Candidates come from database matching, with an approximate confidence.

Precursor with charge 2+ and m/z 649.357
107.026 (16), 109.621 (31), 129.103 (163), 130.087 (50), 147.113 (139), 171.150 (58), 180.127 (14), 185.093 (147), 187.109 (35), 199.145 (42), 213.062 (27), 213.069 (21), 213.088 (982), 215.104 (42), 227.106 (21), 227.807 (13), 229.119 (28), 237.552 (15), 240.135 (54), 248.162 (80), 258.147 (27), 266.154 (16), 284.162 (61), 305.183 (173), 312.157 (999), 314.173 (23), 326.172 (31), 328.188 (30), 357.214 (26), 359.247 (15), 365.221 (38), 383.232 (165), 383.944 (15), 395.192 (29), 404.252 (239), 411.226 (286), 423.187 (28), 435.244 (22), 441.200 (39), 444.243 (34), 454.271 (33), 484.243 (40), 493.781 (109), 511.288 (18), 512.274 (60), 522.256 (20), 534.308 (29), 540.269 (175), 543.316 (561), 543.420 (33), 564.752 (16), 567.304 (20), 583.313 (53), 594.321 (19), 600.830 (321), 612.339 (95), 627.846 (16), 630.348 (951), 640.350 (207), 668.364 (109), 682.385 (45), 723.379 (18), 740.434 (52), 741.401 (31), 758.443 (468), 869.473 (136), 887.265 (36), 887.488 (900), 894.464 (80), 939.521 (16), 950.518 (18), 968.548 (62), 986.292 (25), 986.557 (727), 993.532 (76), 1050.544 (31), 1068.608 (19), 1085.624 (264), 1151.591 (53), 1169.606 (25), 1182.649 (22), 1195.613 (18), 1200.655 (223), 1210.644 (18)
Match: PDVVEKPEVGTK - 0.99
PTMs: none; Monoisotopic mass: 1296.6925 Da; Matched intensity: 93%; Bond coverage: 10 of 11; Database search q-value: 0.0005; Precursor neutral mass: 1296.699 Da
Annotated peaks: 129.10 -> y1-H2O, 130.09 -> y1-NH3, 147.11 -> y1, 171.15 -> int. VV-CO, 185.09 -> a2, 187.11 -> int. DV-CO, 199.15 -> int. VV, 213.09 -> b2, 215.10 -> int. DV, 227.11 -> int. PE, 229.12 -> int. VE, 240.14 -> int. EK-H2O, 248.16 -> y2, 258.15 -> int. EK, 284.16 -> a3, 305.18 -> y3, 312.16 -> b3, 314.17 -> int. DVV, 326.17 -> b6-NH3 2+, 328.19 -> int. VVE, 357.21 -> int. VEK, 383.23 -> a4, 404.25 -> y4, 411.23 -> b4, 435.24 -> y8-H2O 2+, 444.24 -> y8 2+, 454.27 -> int. VEKP, 484.24 -> int. EKPE, 493.78 -> y9 2+, 512.27 -> a5, 522.26 -> b5-H2O, 534.31 -> y10-H2O 2+, 540.27 -> b5, 543.32 -> y10 2+, 600.83 -> y11 2+, 612.34 -> y6-H2O, 630.35 -> y6, 640.35 -> parent-H2O 2+, 668.36 -> b6, 740.43 -> y7-H2O, 758.44 -> y7, 869.47 -> y8-H2O, 887.49 -> y8, 894.46 -> b8, 968.55 -> y9-H2O, 986.56 -> y9, 993.53 -> b9, 1050.54 -> b10, 1085.62 -> y10, 1151.59 -> b11, 1182.65 -> y11-H2O, 1200.66 -> y11

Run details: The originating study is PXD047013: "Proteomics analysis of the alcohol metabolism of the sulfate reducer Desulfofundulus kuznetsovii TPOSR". This one is from Desulfofundulus sp. TPOSR. The sample: strain: TPOSR (DSM 110707); genome: GCF_011393055.1; material: cells; treatment: methanol (20 mM) as electron donor; time: mid-exponential phase. Digestion: trypsin. Acquisition: HCD on Orbitrap Exploris 480.